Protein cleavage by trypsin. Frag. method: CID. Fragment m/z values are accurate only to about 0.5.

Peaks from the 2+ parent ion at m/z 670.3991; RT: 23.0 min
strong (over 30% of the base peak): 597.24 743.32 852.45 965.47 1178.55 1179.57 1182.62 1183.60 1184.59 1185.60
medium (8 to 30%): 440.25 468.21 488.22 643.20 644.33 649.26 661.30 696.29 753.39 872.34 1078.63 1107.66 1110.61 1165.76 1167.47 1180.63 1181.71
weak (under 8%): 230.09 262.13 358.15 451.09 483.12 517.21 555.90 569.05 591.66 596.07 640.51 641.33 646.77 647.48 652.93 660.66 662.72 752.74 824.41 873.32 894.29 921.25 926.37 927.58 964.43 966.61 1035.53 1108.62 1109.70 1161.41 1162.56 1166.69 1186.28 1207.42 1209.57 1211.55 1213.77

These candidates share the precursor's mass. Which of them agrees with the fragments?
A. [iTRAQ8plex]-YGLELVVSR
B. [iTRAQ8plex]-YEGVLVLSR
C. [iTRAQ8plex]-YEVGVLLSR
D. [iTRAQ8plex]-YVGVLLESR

Option: C; peptide: [iTRAQ8plex]-YEVGVLLSR.

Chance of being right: 0.99
Assigned peaks: 743.32 y7; 852.45 b5; 965.47 b6; 597.24 b2; 872.34 y8; 661.30 precursor-H2O++; 1165.76 b8; 644.33 y6; 468.21 b1; 488.22 y4; 753.39 b4; 696.29 b3; 440.25 a1; 1078.63 b7; 824.41 a5; 873.32 y8 isotope; 358.15 y3-NH3; 262.13 y2; 1166.69 b8 isotope; 966.61 b6 isotope